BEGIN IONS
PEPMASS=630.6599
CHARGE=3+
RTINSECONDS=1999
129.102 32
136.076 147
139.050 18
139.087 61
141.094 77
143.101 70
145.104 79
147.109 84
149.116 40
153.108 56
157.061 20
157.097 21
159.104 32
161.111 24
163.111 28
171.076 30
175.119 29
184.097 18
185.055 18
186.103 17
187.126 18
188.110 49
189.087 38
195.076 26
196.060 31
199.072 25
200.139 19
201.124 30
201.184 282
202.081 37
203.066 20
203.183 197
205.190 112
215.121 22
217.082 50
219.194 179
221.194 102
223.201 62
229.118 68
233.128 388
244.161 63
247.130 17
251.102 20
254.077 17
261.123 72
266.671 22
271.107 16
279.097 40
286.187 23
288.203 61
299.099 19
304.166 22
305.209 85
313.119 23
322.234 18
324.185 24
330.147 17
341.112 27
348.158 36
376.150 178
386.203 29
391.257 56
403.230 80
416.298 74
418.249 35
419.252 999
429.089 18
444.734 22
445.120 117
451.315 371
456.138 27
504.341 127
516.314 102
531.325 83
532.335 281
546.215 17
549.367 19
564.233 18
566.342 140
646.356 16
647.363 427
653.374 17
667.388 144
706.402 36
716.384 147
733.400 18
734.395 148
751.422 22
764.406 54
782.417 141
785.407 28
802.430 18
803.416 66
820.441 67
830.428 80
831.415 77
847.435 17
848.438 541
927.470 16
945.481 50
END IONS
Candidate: [iTRAQ8plex]-NIDSNPYDTDK[iTRAQ8plex] (confident)
Chemical formula: C67[13C]14H128N20[15N]2O29 | Theoretical neutral mass: 1888.9628 Da | Mass error: -2.6 ppm | Bond coverage: 10 of 10 | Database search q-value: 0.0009 | Neutral mass: 1888.958 Da | Order not shown by the fragments: none
Matched peaks: 136.076 imm Y, 185.055 internal DS-H2O, 189.087 internal DT-CO, 199.072 internal DT-H2O, 201.124 internal ID-CO, 202.081 internal SN, 203.066 internal DS, 217.082 internal DT, 229.118 internal ID, 233.128 internal PY-CO, 251.102 internal YD-CO, 261.123 internal PY, 279.097 internal YD, 305.209 cleaved tag, 376.150 internal PYD, 391.257 a1, 419.252 b1, 451.315 y1, 504.341 a2, 532.335 b2, 566.342 y2, 647.363 b3, 667.388 y3, 706.402 a4, 716.384 b4-H2O, 734.395 b4, 764.406 y4-H2O, 782.417 y4, 820.441 a5, 830.428 b5-H2O, 831.415 b5-NH3, 848.438 b5, 927.470 b6-H2O, 945.481 b6

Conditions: The sample was sourced from Rattus rattus. Sample details: material: INS-1E insulinoma cells; strain: INS-1E. The protease used was trypsin. Mass spectrometer: LTQ Orbitrap Velos. Fragmentation method: HCD.